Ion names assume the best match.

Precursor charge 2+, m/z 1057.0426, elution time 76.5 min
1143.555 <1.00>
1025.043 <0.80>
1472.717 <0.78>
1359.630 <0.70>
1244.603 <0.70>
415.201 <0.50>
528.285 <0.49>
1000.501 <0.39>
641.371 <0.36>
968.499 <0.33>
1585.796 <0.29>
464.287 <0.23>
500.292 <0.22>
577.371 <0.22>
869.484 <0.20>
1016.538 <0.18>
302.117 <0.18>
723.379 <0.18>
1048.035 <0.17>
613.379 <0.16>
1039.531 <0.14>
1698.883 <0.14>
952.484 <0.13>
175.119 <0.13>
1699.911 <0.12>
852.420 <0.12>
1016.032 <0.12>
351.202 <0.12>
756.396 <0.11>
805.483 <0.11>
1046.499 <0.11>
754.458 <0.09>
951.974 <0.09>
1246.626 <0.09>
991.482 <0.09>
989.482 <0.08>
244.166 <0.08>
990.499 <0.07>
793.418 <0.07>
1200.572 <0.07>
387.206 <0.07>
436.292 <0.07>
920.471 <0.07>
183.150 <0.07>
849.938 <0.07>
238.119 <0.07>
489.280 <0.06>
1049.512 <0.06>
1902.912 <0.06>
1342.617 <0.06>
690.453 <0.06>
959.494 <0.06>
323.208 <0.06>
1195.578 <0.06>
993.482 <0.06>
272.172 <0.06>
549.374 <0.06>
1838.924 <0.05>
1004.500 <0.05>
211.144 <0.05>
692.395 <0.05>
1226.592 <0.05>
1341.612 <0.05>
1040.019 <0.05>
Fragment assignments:
- y1 +R, 175.12
- y4 +SNL, 489.28
- y6 +SF, 723.38
- y7 +E, 852.42
- y8 +H, 989.48
- y9 +G, 1046.50
- y10 +P, 1143.56
- y11 +T, 1244.60
- y12 +D, 1359.63
- y13 +I, 1472.72
- y14 +I, 1585.80
- y15 +L, 1698.88
- y15 2+, 849.94
- y17 2+ +GM[Oxidation], 951.97
- y18 2+ +P, 1000.50
- b2 +IP, 211.14
- b4 +GM[Oxidation], 415.20
- b5 +L, 528.29
- b6 +I, 641.37
- b7 +I, 754.46
- b8 +D, 869.48
- y11-H2O, 1226.59
- y12-H2O, 1341.61
- y12-NH3, 1342.62
- y18-CH4SO 2+, 968.50
- b4-CH4SO, 351.20
- b5-CH4SO, 464.29
- b6-CH4SO, 577.37
- b7-CH4SO, 690.45
- b8-CH4SO, 805.48
- a2, 183.15
- a4, 387.21
- a5, 500.29
- a6, 613.38
- prec-CH4SO 2+, 1025.04
- prec-H2O 2+, 1048.04
- PGM[Oxidation] internal, 302.12
- y17 2+ 13C, 952.48
Candidates:
- IPGM[Oxidation]LIIDTPGHESFSNLR 99%
Monoisotopic mass: 2112.0674 Da; Explained intensity: 82%; Bonds covered: 14 of 18; Source protein: Eukaryotic translation initiation factor 5B (Eif5b, Q05D44); Protein positions: 691-709; Species: Mus musculus; Residues whose order the peaks leave open: G3-M4, S14-F15, S16-L18

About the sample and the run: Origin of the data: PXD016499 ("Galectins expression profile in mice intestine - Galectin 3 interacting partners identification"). Sample species: Mus musculus. Experimental condition: strain: C57BL/6; material: jejunum enterocytes. The enzyme used for digestion was trypsin. Fragmentation technique: HCD.